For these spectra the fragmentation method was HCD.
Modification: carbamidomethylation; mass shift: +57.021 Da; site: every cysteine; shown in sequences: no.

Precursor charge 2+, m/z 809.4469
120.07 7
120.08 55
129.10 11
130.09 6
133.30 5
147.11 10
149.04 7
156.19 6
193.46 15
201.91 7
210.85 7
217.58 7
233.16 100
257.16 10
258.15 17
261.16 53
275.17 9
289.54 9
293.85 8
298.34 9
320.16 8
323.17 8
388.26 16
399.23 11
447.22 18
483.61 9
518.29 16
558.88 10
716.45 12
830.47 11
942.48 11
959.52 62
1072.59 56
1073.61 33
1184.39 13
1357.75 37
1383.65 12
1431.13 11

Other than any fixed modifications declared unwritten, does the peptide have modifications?
No, nothing to report.

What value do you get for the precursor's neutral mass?
1616.879 Da, i.e. (m/z − 1.00728) × 2.

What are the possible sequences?
1. FIADVIENSQIIQK (0.99)

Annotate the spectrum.
immonium F = 120.08, y1-H2O = 129.10, y1-NH3 = 130.09, y1 = 147.11, a2 = 233.16, y2-H2O = 257.16, y2-NH3 = 258.15, b2 = 261.16, y2 = 275.17, y3 = 388.26, int(IADV) = 399.23, b4 = 447.22, y7 = 830.47, y8-NH3 = 942.48, y8 = 959.52, y9 = 1072.59, y12 = 1357.75

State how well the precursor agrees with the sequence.
Calculation gives m/z 809.4460, hence an error of +1.2 ppm.

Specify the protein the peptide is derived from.
Exosome complex component RRP43 (EXOSC8, Q96B26), residues 108 to 121.

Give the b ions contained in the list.
b2 and b4.

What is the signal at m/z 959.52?
That peak, m/z 959.52, is y8: the last 8 residues (ENSQIIQK), charge 1+.